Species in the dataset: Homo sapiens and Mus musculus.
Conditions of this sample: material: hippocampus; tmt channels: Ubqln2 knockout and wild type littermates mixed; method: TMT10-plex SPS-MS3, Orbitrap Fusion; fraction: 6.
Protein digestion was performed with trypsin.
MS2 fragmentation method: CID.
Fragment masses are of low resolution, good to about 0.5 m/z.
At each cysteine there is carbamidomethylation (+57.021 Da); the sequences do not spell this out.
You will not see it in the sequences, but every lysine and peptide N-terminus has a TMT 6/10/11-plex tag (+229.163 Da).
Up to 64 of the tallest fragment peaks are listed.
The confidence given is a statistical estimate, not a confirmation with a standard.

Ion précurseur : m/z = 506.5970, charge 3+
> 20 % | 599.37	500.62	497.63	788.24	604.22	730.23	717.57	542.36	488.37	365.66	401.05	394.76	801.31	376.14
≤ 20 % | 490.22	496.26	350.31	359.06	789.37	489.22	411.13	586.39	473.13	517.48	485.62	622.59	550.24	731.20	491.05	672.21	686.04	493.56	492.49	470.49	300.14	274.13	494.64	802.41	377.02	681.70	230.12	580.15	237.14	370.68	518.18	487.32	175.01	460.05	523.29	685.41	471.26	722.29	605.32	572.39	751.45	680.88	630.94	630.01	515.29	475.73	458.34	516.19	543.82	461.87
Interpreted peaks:
y1 175.01
y2 274.13
y6++ 365.66
b6++ 394.76
y7++ 401.05
y3 411.13
precursor-H2O+++ 500.62
y4 542.36
y5 599.37
b4 604.22
b4 isotope 605.32
b10++ 622.59
b11++ 672.21
b5 717.57
y6 730.23
y6 isotope 731.20
b6 788.24
b6 isotope 789.37
y7 801.31
y7 isotope 802.41
Possible peptides: {"SADTLAMGMHVR": "high, 95%", "SATDLAMGMHVR": "very low, 5%"}
Two adjacent residues could be the other way round.
Modified residues: only the fixed ones
Monoisotopic mass: 1516.7693 Da
Precursor error: -0.1 ppm
Share of listed intensity explained: 54%
Bonds covered: 8 of 11
Source protein: Protein PRRC2B (Prrc2b, Q7TPM1)
Order not shown by the fragments: S1-T4